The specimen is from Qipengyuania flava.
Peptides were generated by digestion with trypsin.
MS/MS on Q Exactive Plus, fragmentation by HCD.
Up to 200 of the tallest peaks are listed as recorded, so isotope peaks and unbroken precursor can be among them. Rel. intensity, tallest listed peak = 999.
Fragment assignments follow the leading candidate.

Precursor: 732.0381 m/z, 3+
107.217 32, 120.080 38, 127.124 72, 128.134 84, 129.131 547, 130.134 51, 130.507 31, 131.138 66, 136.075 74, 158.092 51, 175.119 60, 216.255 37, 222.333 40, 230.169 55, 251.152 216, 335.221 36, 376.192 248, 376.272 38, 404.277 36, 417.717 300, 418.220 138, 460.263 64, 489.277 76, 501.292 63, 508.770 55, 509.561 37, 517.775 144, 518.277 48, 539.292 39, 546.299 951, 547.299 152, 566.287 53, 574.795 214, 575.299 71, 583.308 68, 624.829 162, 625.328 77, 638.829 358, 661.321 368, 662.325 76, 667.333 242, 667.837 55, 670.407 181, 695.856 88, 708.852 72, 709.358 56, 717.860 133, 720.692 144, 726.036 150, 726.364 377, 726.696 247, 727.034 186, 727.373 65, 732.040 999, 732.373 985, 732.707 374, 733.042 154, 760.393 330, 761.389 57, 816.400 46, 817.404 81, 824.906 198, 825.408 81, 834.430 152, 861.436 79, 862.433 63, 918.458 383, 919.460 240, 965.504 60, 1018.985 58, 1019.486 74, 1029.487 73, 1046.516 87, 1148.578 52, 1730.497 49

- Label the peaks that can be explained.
  732.04 is parent^3+, 732.37 is parent^3+ isotope, 546.30 is y6, 129.13 is reporter ion, 918.46 is y10, 726.36 is parent-17^3+, 732.71 is parent^3+ 2nd isotope, 661.32 is y7, 638.83 is b9^2+, 760.39 is y8, 417.72 is b5^2+, 376.19 is y4, 726.70 is parent-17^3+ isotope, 667.33 is b10^2+, 919.46 is y10 isotope, 251.15 is b2^2+, 574.80 is b8^2+, 824.91 is b13^2+, 727.03 is parent-17^3+ 2nd isotope, 733.04 is parent^3+ 3rd isotope, 834.43 is b5, 547.30 is y6 isotope, 726.04 is parent-18^3+, 517.78 is b7^2+, 418.22 is b5^2+ isotope, 717.86 is b11^2+, 1046.52 is y11, 128.13 is reporter ion, 825.41 is b13^2+ isotope, 817.40 is b5-17, 861.44 is y9, 489.28 is y5, 662.33 is y7 isotope, 1029.49 is y11-17, 708.85 is b11-18^2+, 127.12 is reporter ion, 575.30 is b8^2+ isotope, 131.14 is reporter ion, 727.37 is parent-17^3+ 3rd isotope, 862.43 is y9 isotope, 501.29 is b2, 175.12 is y1, 709.36 is b11-18^2+ isotope, 230.17 is intact tag, 508.77 is b7-18^2+, 667.84 is b10^2+ isotope, 566.29 is b8-17^2+, 1148.58 is b8, 158.09 is y1-17, 130.13 is reporter ion, 518.28 is b7^2+ isotope, 816.40 is b13-17^2+, 120.08 is immonium F

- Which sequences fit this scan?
  [TMT6plex]-RDFGELSNQGTVDGLGSGR
Probability correct: 0.99

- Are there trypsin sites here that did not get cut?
  missed=1; after R1.

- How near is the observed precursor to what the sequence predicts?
  Using the theoretical m/z of 732.0398, one obtains an error of -2.4 ppm.

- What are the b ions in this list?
  b2, b5, b7, b8, b9, b10, b11 and b13.